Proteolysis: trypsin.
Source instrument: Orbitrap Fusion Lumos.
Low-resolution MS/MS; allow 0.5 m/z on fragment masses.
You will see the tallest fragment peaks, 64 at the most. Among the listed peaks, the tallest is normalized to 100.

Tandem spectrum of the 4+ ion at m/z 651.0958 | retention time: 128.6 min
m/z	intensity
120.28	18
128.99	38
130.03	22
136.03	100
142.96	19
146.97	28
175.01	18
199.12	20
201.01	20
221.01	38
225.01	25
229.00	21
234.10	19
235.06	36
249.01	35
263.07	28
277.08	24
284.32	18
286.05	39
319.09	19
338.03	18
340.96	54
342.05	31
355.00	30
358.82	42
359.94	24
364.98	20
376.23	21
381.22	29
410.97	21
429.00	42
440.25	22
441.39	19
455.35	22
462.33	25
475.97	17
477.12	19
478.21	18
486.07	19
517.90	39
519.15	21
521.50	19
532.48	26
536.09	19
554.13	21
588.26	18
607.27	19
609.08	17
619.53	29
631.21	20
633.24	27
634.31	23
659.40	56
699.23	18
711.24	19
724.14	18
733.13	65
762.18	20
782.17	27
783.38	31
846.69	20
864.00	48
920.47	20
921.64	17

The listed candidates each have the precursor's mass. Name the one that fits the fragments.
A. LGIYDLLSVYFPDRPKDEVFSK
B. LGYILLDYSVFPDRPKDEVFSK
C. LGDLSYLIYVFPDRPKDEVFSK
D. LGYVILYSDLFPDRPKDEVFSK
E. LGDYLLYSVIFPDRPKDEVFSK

LGDLSYLIYVFPDRPKDEVFSK, candidate C.

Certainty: confident, 99%
Peak assignments: 128.99 is y1-H2O; 136.03 is Y immonium; 142.96 is a2; 146.97 is y1; 234.10 is y2; 286.05 is b3; 381.22 is y3; 486.07 is b5; 609.08 is y5; 631.21 is b6-H2O; 659.40 is y11^2; 724.14 is y6; 733.13 is y12^2; 762.18 is b7; 864.00 is y14^2; 920.47 is y15^2